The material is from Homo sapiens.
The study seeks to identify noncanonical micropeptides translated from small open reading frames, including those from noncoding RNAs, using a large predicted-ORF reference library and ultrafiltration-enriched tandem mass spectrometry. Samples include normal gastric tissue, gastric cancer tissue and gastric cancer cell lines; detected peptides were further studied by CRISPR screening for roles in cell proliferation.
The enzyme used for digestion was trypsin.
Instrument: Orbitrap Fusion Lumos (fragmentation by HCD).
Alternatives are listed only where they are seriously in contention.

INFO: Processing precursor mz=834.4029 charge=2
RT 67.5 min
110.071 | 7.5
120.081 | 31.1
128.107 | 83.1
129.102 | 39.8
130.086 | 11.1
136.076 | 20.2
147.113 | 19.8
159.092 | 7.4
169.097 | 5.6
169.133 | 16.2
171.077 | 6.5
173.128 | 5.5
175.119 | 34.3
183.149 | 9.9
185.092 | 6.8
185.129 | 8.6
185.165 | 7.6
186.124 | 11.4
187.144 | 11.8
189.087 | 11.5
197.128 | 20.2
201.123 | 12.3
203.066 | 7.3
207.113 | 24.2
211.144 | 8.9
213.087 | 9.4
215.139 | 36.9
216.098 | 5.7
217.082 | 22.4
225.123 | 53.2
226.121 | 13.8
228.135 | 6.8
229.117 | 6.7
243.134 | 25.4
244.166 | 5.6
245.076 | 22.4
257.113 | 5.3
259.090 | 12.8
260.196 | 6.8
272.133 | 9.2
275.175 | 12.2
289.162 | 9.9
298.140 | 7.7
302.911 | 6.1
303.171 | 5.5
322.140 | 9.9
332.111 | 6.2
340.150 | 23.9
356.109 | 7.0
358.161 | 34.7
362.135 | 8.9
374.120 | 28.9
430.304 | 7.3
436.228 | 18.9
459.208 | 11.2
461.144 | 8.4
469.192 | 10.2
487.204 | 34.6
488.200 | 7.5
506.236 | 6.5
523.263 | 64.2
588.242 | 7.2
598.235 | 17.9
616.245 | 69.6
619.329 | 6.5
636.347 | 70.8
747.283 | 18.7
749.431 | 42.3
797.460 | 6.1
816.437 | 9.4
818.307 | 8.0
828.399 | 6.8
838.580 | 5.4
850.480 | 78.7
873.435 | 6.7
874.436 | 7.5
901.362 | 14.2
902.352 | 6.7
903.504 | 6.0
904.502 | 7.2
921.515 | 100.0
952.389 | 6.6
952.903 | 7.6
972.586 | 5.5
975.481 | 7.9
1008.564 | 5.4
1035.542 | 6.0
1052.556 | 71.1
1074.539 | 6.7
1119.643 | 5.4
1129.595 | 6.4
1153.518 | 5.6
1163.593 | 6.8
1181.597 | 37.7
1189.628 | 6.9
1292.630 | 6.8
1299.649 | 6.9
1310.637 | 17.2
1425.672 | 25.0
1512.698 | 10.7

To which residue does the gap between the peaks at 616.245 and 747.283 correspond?
Gap: 131.038 | Match: methionine (M) | Residue mass: 131.040

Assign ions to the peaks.
120.081 -> imm(F) | 128.107 -> a1 | 173.128 -> internal LS-CO | 175.119 -> y1 | 201.123 -> internal LS | 203.066 -> internal SD | 215.139 -> a2 | 217.082 -> internal DE-CO | 225.123 -> b2-H2O | 243.134 -> b2 | 245.076 -> internal DE | 259.090 -> internal EE | 272.133 -> y2-NH3 | 289.162 -> y2 | 332.111 -> internal SDE | 340.150 -> b3-H2O | 356.109 -> internal DEE-H2O | 358.161 -> b3 | 374.120 -> internal DEE | 436.228 -> y3 | 459.208 -> a4 | 469.192 -> b4-H2O | 487.204 -> b4 | 506.236 -> y4-NH3 | 523.263 -> y4 | 598.235 -> b5-H2O | 616.245 -> b5 | 636.347 -> y5 | 747.283 -> b6 | 749.431 -> y6 | 850.480 -> y7 | 901.362 -> b8-H2O | 903.504 -> y8-H2O | 921.515 -> y8 | 1052.556 -> y9 | 1163.593 -> y10-H2O | 1181.597 -> y10 | 1292.630 -> y11-H2O | 1310.637 -> y11 | 1425.672 -> y12 | 1512.698 -> y13

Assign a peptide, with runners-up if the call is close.
[+42.0106]-LSDEEMATILSFNR
Estimated confidence: 85%
Alternatives: something unlisted [15%]

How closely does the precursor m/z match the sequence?
Against the calculated m/z of 834.4009, the error is +2.4 ppm.

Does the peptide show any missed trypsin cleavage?
It has none.

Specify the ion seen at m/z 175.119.
The annotation at m/z 175.119 is y1, which stands for the last residue (R), charge 1+.